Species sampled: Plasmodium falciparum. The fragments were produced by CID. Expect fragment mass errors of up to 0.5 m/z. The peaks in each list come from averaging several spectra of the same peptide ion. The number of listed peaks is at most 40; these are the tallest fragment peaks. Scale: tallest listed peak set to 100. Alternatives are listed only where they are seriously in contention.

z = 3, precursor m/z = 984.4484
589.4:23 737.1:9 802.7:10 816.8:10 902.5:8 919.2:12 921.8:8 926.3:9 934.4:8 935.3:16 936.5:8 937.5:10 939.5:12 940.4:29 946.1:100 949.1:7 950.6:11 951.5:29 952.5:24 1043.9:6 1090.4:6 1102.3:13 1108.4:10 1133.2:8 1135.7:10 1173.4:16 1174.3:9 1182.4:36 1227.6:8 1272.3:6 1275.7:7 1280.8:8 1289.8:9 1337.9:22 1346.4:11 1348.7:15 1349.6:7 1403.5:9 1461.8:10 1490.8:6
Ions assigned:
589.4,y5
816.8,y7 +NI
1275.7,y10 +S[Phospho]YE
1490.8,y12 +NT
802.7,y13 2+ +L
1102.3,y18 2+
1337.9,y22 2+
1135.7,b9
1348.7,b11 +NV
1461.8,b12 +L
1182.4,b19 2+
1289.8,b21 2+ +SQ
1346.4,b22 2+ +L
1403.5,b23 2+ +N
737.1,y12-H2O 2+
1133.2,b19-H3PO4 2+
1349.6,b11 isotope
Hits:
1. NYNEEVKEENVLNTS[Phospho]YENISQLNK (tentative, 55%)
2. NYNEEVKEENVLNTSY[Phospho]ENISQLNK (speculative, 25%)
3. NYNEEVKEENVLNT[Phospho]SYENISQLNK (speculative, 15%)
Same sequence; the site is what is uncertain.